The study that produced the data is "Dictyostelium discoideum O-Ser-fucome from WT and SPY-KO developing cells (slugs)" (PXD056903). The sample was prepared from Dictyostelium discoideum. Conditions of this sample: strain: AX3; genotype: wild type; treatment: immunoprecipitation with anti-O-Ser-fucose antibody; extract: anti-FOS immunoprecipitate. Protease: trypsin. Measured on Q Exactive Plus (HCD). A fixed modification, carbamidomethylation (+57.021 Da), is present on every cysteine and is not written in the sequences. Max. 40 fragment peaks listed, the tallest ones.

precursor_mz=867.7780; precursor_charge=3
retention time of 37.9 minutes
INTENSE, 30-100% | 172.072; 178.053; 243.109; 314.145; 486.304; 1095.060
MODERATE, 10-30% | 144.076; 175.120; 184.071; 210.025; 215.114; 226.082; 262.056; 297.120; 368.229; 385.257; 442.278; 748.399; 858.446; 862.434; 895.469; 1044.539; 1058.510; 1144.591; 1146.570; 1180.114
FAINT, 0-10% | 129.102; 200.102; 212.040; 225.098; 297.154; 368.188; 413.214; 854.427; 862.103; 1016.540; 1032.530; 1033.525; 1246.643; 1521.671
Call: NGAAVTGVTDRNTVVNHFFDTPIR, probability 99%
Mods: none
Monoisotopic mass: 2600.3095 Da
Error: +1.0 ppm
Share of listed intensity explained: 80%
Bonds covered: 13 of 23
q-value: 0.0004
Protein match: Discoidin-1 subunit A (dscA-1, P02886)
Organism: Dictyostelium discoideum
Residues whose order the peaks leave open: N1-G2, G7-D10, R11-V15, F19-D20, P22-I23
Peak identities: 243.109 [b3+] | 486.304 [y4+] | 314.145 [b4+] | 172.072 [b2+] | 1095.060 [y19++] | 895.469 [y7+] | 1180.114 [y21++] | 175.120 [y1+] | 1144.591 [y20++] | 1044.539 [y18++] | 226.082 [b3-NH3+] | 748.399 [y6+] | 215.114 [a3+] | 1146.570 [y9+] | 1058.510 [b20++] | 368.229 [y3-NH3+] | 297.120 [b4-NH3+] | 385.257 [y3+] | 144.076 [a2+] | 858.446 [y14++] | 413.214 [b5+] | 225.098 [b3-H2O+] | 862.103 [precursor-NH3+++] | 1033.525 [y8+ isotope] | 1032.530 [y8+] | 200.102 [GAA internal]